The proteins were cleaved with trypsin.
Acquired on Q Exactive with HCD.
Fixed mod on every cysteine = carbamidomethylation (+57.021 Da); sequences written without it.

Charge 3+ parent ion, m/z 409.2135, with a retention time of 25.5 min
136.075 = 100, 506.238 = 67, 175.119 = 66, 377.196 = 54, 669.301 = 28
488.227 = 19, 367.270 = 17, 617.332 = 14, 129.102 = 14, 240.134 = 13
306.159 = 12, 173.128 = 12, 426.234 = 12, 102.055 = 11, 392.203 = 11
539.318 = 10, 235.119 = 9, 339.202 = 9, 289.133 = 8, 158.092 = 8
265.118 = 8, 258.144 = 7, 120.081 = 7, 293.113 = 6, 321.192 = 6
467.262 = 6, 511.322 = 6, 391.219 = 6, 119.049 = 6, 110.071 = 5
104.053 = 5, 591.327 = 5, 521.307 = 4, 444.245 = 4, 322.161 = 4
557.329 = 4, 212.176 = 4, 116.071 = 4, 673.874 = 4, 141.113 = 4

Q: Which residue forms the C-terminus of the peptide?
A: Arginine (R).

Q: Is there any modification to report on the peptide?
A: No, none.

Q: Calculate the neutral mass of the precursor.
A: With 1.00728 as the proton mass, (m/z − 1.00728) × 3 = 1224.619 Da.

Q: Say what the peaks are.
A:
102.055 a1
104.053 Imm-M
136.075 Imm-Y
158.092 y1-NH3
175.119 y1
240.134 b2-H2O
258.144 b2
265.118 YE-CO internal
289.133 y2-NH3
293.113 YE internal
306.159 y2
339.202 b3-H2O
377.196 y3
426.234 b4-H2O
444.245 b4
488.227 y4-H2O
506.238 y4
539.318 b5-H2O
557.329 b5
669.301 y5

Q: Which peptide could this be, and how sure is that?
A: EKVSIYEAMR - firm, 99%

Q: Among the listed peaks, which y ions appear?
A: y1, y2, y3, y4 and y5.

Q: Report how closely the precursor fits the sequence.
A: Since the calculated m/z is 409.2130, the error works out to +1.2 ppm.

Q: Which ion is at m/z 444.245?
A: Identity of m/z 444.245: b4 - the first 4 residues (EKVS), charge 1+.

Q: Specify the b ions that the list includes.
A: b2, b4 and b5.